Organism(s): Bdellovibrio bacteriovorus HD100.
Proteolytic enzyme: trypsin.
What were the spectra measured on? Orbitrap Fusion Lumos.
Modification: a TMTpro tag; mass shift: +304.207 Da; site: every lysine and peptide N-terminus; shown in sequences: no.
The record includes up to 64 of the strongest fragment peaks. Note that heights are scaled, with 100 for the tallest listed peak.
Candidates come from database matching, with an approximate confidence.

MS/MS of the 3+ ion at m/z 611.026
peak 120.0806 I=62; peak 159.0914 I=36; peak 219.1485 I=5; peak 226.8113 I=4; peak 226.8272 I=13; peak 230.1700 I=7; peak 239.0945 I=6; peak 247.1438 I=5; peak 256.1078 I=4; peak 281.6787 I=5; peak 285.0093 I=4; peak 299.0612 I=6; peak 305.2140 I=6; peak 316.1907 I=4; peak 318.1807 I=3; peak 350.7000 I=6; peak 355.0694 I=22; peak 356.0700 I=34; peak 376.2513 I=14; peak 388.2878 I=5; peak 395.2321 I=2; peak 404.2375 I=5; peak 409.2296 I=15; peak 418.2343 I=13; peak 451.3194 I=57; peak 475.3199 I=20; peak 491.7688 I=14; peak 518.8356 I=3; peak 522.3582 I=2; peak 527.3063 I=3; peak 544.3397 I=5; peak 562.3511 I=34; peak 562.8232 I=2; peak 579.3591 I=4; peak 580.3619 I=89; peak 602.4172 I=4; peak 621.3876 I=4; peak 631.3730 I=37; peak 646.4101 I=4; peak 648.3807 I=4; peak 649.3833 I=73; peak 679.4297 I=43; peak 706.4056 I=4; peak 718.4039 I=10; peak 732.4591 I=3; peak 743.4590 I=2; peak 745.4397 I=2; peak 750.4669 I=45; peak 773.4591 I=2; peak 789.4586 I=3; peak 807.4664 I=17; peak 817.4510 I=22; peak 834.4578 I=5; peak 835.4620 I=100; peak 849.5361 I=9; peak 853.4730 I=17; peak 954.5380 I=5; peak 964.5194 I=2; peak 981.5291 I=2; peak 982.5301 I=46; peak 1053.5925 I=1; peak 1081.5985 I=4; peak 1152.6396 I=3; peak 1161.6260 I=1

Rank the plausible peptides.
AVSSWFVAVEK (99%)

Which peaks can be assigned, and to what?
* 120.08 = imm F
* 159.09 = imm W
* 219.15 = internal FV-CO
* 247.14 = internal FV
* 281.68 = y2-H2O^2
* 305.21 = intact tag
* 318.18 = internal FVA
* 376.25 = b1
* 451.32 = y1
* 475.32 = b2
* 544.34 = b3-H2O
* 562.35 = b3
* 580.36 = y2
* 621.39 = a4
* 631.37 = b4-H2O
* 649.38 = b4
* 679.43 = y3
* 732.46 = y4-H2O
* 750.47 = y4
* 807.47 = a5
* 817.45 = b5-H2O
* 835.46 = b5
* 849.54 = y5
* 954.54 = a6
* 964.52 = b6-H2O
* 982.53 = b6
* 1081.60 = b7
* 1152.64 = b8

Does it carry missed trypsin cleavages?
Count: 0.

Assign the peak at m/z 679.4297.
m/z 679.4297 = y3; the last 3 residues (VEK), charge 1+.

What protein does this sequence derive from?
Isoleucine--tRNA ligase (ileS, Q6MKX0), residues 415 to 425.

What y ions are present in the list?
y1, y2, y3, y4 and y5.